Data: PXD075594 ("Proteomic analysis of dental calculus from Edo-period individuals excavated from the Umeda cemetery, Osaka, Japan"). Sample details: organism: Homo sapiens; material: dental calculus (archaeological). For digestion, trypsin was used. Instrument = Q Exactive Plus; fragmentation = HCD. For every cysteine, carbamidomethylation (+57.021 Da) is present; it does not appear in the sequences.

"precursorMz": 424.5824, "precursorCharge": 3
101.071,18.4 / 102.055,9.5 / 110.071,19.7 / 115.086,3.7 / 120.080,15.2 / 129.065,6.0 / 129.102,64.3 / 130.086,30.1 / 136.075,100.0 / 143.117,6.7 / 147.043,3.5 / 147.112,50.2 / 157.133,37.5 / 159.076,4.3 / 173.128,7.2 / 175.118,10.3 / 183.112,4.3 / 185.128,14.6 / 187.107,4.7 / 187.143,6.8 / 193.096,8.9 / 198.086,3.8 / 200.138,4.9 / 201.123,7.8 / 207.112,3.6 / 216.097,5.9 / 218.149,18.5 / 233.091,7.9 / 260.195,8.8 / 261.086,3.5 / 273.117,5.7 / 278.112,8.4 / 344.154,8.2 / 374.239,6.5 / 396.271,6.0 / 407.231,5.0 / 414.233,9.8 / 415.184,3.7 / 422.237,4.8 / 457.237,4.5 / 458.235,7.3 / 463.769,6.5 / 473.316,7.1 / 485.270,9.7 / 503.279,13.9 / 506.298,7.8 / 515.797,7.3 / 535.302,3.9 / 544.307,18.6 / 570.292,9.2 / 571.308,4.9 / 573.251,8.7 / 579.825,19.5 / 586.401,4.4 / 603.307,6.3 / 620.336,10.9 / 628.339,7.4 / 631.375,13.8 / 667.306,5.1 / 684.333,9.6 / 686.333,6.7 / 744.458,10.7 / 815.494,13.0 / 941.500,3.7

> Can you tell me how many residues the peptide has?
Its length is 13 residues.

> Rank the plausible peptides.
1. LAGSQALKEGVAK | 99%

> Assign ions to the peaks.
101.071	Q immonium
102.055	E immonium
129.102	y1-H2O
130.086	y1-NH3
147.112	y1
157.133	a2
185.128	b2
198.086	AGS-H2O internal
200.138	y2-H2O
201.123	y2-NH3
216.097	AGS internal
218.149	y2
273.117	GSQ internal
344.154	AGSQ internal
374.239	y4
414.233	KEGV internal
457.237	b5
463.769	y9-NH3 2+
485.270	y5-H2O
503.279	y5
515.797	y10 2+
535.302	y11-H2O 2+
544.307	y11 2+
571.308	y12-NH3 2+
579.825	y12 2+
631.375	y6
744.458	y7
815.494	y8

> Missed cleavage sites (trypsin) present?
1 left uncut: after K8.

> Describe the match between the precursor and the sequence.
The calculated m/z comes out at 424.5821, for an error of +0.7 ppm.

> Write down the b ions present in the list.
b2 and b5.